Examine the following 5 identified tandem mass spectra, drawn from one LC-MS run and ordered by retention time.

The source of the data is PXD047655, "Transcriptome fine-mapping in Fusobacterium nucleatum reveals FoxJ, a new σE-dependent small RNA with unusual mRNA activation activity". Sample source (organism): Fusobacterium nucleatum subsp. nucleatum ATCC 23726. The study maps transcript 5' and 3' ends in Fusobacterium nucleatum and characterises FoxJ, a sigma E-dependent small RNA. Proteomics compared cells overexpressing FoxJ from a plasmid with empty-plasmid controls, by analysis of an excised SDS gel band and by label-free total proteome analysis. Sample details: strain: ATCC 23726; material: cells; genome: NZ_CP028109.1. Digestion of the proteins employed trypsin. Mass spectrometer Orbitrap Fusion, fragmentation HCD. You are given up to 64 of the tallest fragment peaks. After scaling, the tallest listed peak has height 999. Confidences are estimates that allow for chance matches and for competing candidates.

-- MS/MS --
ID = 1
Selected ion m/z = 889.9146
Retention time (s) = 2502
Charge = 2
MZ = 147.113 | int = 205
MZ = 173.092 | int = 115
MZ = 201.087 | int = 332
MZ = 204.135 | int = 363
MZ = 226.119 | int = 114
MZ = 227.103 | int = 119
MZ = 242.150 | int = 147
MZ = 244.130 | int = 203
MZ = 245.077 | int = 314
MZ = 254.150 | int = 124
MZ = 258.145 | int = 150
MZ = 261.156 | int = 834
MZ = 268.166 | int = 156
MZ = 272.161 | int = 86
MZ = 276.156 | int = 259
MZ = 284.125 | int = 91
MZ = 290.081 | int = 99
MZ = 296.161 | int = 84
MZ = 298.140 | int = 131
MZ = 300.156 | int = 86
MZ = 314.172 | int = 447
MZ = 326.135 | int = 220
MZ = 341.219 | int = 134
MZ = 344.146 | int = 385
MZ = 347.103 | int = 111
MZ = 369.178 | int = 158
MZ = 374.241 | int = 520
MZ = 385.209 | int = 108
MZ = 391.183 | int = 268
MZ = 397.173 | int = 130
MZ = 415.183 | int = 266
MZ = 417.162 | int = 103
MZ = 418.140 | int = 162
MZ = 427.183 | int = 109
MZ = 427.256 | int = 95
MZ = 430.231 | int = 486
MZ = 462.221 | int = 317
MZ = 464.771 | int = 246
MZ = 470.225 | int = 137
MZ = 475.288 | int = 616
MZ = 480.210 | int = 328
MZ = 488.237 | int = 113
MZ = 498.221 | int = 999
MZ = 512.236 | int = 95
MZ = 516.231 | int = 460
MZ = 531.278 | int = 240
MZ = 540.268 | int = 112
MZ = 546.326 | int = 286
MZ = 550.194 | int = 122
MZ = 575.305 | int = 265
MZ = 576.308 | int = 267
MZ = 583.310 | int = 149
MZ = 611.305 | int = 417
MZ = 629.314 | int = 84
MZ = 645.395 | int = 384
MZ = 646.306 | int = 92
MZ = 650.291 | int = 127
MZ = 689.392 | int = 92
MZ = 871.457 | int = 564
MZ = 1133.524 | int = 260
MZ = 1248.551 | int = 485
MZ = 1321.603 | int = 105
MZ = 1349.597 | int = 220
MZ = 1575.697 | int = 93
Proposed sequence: GYGESRPIASN[+0.9840]DTPEGK
Conf.: 85%
Other possibilities: another sequence or form (15%)
Cleavages seen: 6 of 16 | Residues the ladder does not order: G1-R6, P7-N11, P14-E15
Assignments:
y1 +K: 147.113
y2 +G: 204.135
y4 +PE: 430.231
y5 +T: 531.278
y6 +D: 646.306
b6: 650.291
b11: 1133.524
b12 +D: 1248.551
b13 +T: 1349.597
b15 +PE: 1575.697
a13: 1321.603

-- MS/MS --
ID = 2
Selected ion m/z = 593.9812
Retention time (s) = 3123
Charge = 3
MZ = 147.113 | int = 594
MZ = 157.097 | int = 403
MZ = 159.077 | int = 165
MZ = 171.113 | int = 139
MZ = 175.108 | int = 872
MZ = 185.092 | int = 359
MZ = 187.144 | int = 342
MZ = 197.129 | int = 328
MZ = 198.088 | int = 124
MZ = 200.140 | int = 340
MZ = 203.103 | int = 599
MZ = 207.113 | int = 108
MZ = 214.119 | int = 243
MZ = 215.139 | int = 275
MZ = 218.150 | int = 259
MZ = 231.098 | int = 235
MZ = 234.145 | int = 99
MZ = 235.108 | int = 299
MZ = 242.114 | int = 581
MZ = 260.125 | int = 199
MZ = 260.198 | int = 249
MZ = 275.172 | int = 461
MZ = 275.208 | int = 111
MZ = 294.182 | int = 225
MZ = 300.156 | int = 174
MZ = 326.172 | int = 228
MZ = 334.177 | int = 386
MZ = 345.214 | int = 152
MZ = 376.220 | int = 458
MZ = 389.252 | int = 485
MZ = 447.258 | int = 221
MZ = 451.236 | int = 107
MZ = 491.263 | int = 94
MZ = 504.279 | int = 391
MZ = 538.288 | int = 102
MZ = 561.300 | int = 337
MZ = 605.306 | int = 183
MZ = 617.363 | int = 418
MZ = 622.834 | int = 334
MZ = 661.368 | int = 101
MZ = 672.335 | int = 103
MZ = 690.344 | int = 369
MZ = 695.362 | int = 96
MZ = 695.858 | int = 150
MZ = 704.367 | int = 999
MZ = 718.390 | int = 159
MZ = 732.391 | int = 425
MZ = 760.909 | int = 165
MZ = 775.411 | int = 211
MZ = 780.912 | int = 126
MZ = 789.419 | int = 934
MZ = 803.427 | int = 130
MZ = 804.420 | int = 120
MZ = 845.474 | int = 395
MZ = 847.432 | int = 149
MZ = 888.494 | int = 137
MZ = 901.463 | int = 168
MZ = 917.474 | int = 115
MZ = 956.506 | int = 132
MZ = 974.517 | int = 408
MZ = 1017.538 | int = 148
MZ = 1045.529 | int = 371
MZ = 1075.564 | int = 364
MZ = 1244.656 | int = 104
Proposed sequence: TTGIYGK[+14.0157]GANIENATGAK
Conf.: 90%
Other possibilities: nothing close
Cleavages seen: 14 of 17 | Residues the ladder does not order: G6-K7, G8-A9
Assignments:
y1 +K: 147.113
y2 +A: 218.150
y3 +G: 275.172
y4 +T: 376.220
y5 +A: 447.258
y6 +N: 561.300
y7 +E: 690.344
y8 +I: 803.427
y9 +N: 917.474
y11 +GA: 1045.529
y13 +GK[+14.0157]: 1244.656
y13(2+): 622.834
y14(2+) +Y: 704.367
y15(2+) +I: 760.909
y16(2+) +G: 789.419
b2 +TT: 203.103
b3 +G: 260.125
y2-18: 200.140
y7-18: 672.335
y14-18(2+): 695.362
y14-17(2+): 695.858
y16-17(2+): 780.912
b2-18: 185.092
b3-18: 242.114
a2: 175.108
int. TG: 159.077
int. GI: 171.113
int. GIY: 334.177

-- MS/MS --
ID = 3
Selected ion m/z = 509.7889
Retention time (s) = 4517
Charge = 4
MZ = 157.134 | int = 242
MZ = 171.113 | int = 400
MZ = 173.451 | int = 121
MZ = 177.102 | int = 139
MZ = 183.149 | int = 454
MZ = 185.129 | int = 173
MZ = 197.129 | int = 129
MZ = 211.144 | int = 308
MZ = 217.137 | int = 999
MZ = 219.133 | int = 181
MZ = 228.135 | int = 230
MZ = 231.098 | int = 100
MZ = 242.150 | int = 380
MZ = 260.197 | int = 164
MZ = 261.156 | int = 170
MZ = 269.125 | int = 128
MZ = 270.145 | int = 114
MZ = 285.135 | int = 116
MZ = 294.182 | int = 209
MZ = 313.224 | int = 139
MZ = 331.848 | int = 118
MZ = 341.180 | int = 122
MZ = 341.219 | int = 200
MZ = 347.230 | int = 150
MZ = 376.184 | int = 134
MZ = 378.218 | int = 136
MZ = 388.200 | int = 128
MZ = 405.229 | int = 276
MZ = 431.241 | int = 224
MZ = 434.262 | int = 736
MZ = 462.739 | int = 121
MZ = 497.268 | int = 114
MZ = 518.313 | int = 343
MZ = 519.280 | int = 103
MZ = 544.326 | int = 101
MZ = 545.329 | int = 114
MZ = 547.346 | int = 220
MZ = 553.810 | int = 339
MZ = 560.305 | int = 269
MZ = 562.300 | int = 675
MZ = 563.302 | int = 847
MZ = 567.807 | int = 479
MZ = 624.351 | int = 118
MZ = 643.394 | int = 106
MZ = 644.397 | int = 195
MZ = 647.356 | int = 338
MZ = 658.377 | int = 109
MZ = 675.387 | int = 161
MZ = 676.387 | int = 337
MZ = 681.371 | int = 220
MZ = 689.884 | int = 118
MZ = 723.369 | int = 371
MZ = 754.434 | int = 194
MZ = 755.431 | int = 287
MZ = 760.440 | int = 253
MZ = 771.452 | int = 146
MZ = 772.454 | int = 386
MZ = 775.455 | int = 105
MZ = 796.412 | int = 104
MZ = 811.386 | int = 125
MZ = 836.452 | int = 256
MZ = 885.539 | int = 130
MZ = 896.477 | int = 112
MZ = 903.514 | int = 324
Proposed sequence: PLYEHRPQLINQISSIK
Conf.: 99%
Other possibilities: nothing close
Cleavages seen: 10 of 16 | Residues the ladder does not order: P1-L2, Y3-R6, P7-Q8, I16-K17
Assignments:
y2 +IK: 260.197
y3 +S: 347.230
y4 +S: 434.262
y5 +I: 547.346
b2 +PL: 211.144
b6: 796.412
b8(3+) +PQ: 341.180
b9(2+) +L: 567.807
b10(2+) +I: 624.351
b11(2+) +N: 681.371
b12(3+) +Q: 497.268
y6-17: 658.377
b14-18(2+): 836.452
a2: 183.149
int. LIN: 341.219
int. HRPQ: 519.280

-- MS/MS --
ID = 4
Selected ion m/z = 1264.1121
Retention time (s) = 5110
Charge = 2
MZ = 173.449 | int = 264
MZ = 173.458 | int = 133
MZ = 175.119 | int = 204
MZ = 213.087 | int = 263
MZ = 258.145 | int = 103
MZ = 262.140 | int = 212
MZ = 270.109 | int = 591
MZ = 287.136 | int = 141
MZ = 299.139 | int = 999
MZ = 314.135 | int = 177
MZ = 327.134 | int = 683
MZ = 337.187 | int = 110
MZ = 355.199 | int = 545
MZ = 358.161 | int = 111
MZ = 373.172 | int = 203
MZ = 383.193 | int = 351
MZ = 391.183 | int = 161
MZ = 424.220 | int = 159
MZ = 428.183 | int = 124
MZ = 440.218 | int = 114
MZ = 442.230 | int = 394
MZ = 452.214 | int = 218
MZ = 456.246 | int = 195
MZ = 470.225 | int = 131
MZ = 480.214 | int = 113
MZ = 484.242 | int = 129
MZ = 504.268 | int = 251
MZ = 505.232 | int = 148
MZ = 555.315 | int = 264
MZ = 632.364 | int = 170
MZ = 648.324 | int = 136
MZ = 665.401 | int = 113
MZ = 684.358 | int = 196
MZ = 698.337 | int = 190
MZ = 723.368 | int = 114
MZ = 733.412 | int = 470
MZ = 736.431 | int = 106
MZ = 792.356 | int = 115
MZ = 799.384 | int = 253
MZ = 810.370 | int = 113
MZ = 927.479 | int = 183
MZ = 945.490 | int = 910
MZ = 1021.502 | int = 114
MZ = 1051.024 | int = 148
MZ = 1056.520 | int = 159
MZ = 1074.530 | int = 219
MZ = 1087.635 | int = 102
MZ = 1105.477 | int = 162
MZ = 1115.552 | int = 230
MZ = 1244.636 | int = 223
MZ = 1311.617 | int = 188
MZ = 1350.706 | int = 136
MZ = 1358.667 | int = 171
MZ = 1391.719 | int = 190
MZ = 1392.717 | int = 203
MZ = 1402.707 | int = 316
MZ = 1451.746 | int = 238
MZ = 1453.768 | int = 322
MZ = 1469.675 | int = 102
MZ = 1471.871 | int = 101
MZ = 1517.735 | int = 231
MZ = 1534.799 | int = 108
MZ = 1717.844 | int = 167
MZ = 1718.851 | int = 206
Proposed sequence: YYTPN[+0.9840]GISIDGTGIEPDTKIEDK
Conf.: 90%
Other possibilities: nothing close
Cleavages seen: 13 of 22 | Residues the ladder does not order: P4-I7, S8-I9, G11-T12, G13-I14, P16-D17, D22-K23
Assignments:
y2 +DK: 262.140
y3 +E: 391.183
y4 +I: 504.268
y5 +K: 632.364
y6 +T: 733.412
y8 +PD: 945.490
y9 +E: 1074.530
y11 +GI: 1244.636
y13 +GT: 1402.707
y14 +D: 1517.735
y16 +SI: 1717.844
b2 +YY: 327.134
b3 +T: 428.183
b7: 810.370
y3-18: 373.172
y8-18: 927.479
y9-18: 1056.520
b7-18: 792.356
a2: 299.139
int. PN[+0.9840]: 213.087
int. GIS: 258.145
int. PN[+0.9840]G: 270.109
int. TPN[+0.9840]: 314.135
int. IED: 358.161
int. PN[+0.9840]GI: 383.193
int. PDTK: 442.230
int. PN[+0.9840]GIS: 470.225
int. PDTKI: 555.315
int. PDTKIE: 684.358
y16 iso1: 1718.851

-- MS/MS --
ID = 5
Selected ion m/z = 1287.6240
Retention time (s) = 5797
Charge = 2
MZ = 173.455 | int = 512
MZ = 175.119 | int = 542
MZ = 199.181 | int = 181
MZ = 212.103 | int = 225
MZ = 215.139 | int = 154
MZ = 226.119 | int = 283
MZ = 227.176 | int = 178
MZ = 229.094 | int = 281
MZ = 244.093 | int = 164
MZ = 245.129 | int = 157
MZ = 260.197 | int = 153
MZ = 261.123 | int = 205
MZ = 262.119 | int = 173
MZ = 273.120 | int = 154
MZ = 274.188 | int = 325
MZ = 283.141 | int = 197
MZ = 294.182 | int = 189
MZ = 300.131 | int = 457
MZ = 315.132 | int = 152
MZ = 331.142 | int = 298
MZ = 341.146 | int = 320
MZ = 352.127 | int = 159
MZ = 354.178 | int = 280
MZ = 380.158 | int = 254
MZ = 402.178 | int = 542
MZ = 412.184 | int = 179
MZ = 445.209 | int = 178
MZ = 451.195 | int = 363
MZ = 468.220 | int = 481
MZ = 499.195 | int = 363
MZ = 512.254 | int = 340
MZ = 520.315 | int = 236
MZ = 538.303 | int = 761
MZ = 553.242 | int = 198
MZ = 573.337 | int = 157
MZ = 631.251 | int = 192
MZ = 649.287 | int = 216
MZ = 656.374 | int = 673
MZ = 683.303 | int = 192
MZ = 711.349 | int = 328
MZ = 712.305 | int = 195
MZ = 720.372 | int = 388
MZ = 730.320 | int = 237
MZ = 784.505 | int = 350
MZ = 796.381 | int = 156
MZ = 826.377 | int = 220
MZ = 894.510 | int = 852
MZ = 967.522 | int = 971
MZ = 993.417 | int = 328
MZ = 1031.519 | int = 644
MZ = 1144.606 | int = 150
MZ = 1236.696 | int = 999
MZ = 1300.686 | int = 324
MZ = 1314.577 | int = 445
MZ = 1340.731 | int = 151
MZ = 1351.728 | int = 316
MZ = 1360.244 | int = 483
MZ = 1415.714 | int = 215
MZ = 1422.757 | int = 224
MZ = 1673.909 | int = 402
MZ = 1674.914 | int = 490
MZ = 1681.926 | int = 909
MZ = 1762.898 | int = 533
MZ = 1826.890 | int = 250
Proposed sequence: GGNAFNSVPNEAN[+0.9840]GVIPVDM[+15.9949]LGEVR isolated at M+1
Conf.: 85%
Other possibilities: another sequence or form (15%)
Cleavages seen: 11 of 24 | Residues the ladder does not order: G1-N3, F5-V8, P9-A12, G14-V15, P17-D19, L21-E23
Assignments:
y1 +R: 175.119
y2 +V: 274.188
y5 +LGE: 573.337
y6 +M[+15.9949]: 720.372
y9 +PVD: 1031.519
y10 +I: 1144.606
y12 +GV: 1300.686
y13 +N[+0.9840]: 1415.714
y17: 1826.890
b3 +GGN: 229.094
b4 +A: 300.131
y6-64: 656.374
y9-64: 967.522
y12-64: 1236.696
y13-64: 1351.728
y14-64: 1422.757
y17-64: 1762.898
b7-17: 631.251
b8-17: 730.320
b9-18: 826.377
int. AN[+0.9840]G: 244.093
int. NEA: 315.132
int. PNE: 341.146
int. PNEA: 412.184